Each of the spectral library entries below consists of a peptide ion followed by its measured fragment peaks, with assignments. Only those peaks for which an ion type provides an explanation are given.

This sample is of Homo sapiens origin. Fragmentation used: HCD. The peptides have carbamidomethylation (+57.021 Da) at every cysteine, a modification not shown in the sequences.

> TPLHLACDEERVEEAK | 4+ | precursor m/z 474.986
102.0558 (int. 40) = Imm-E
110.0718 (int. 60) = Imm-H
129.1027 (int. 79) = y1-H2O
130.0866 (int. 38) = y1-NH3
147.1130 (int. 75) = y1
201.1235 (int. 25) = y2-NH3
218.1503 (int. 100) = y2
251.1508 (int. 32) = int. LH
348.2049 (int. 30) = int. PLH
430.7272 (int. 19) = y7 2+
449.7228 (int. 61) = y15 4+
449.9731 (int. 46) = y15 4+ isotope
495.2480 (int. 25) = y8 2+
529.2483 (int. 63) = y13 3+
552.7599 (int. 22) = y9 2+
566.9391 (int. 18) = y14 3+
567.2751 (int. 22) = y14 3+ isotope
599.2928 (int. 42) = y15 3+
632.7776 (int. 56) = y10 2+
668.2972 (int. 56) = y11 2+
724.8399 (int. 57) = y12 2+
793.3712 (int. 34) = y13 2+
Certainty: 99%

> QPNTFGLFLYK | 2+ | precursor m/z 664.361
120.0817 (int. 21) = Imm-F
129.1034 (int. 21) = y1-H2O
130.0872 (int. 18) = y1-NH3
136.0766 (int. 30) = Imm-Y
147.1137 (int. 38) = y1
188.1041 (int. 16) = int. NT-CO
198.0887 (int. 17) = int. NT-H2O
208.1094 (int. 32) = b2-H2O
209.0934 (int. 24) = b2-NH3
216.0989 (int. 9) = int. NT
292.1665 (int. 8) = y2-H2O
310.1780 (int. 68) = y2
318.1834 (int. 20) = int. FGL
323.1360 (int. 21) = b3-NH3
423.2623 (int. 28) = y3
424.1850 (int. 22) = b4-NH3
431.2691 (int. 10) = int. GLFL
570.3325 (int. 22) = y4
628.2765 (int. 14) = b6-NH3
655.3548 (int. 100) = p-H2O 2+
655.8559 (int. 100) = p-H2O 2+ isotope
683.4174 (int. 8) = y5
740.4459 (int. 80) = y6
988.5635 (int. 10) = y8
1000.5392 (int. 29) = b9-H2O
1102.6089 (int. 18) = y9
1163.5999 (int. 8) = b10-H2O
1164.5828 (int. 10) = b10-NH3
Certainty: 99%

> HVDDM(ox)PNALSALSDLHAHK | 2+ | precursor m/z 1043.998
110.0712 (int. 100) = Imm-H
129.1020 (int. 7) = y1-H2O
209.1029 (int. 22) = int. HA
209.1394 (int. 91) = a2
237.1342 (int. 71) = b2
266.1608 (int. 23) = y2-H2O
284.1714 (int. 38) = y2
334.1505 (int. 17) = b3-H2O
352.1611 (int. 21) = b3
355.2083 (int. 25) = y3
439.1928 (int. 6) = a4
467.1881 (int. 49) = b4
492.2669 (int. 23) = y4
550.2240 (int. 21) = b5-CH4SO
605.3506 (int. 28) = y5
614.2231 (int. 34) = b5
720.3778 (int. 8) = y6
807.4102 (int. 16) = y7
832.3589 (int. 10) = b8-CH4SO
896.3552 (int. 9) = b8
920.4928 (int. 10) = y8
945.4417 (int. 11) = b9-CH4SO
991.5306 (int. 12) = y9
1009.4393 (int. 7) = b9
1012.0037 (int. 19) = p-CH4SO 2+
1012.5032 (int. 27) = p-CH4SO 2+ isotope
1078.5616 (int. 24) = y10
1191.6436 (int. 12) = y11
1262.6838 (int. 9) = y12
1473.7758 (int. 21) = y14
1531.7380 (int. 6) = b15-CH4SO
1786.8698 (int. 6) = y17-CH4SO
Certainty: 99%

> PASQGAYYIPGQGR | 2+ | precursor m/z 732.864
158.0924 (int. 16) = y1-NH3
169.0971 (int. 47) = b2
175.1189 (int. 49) = y1
216.0979 (int. 12) = int. SQ
228.1336 (int. 23) = a3
256.1282 (int. 19) = b3
273.1198 (int. 15) = int. SQG
283.1397 (int. 20) = int. PGQ
292.1281 (int. 14) = int. GAY
340.1617 (int. 17) = int. PGQG
497.2471 (int. 29) = y5-NH3
514.2732 (int. 100) = y5
627.3551 (int. 21) = y6
790.4196 (int. 36) = y7
953.4812 (int. 35) = y8
1024.5229 (int. 14) = y9
1081.5420 (int. 44) = y10
1296.6406 (int. 13) = y12
1297.6381 (int. 16) = y12 isotope
Certainty: 99%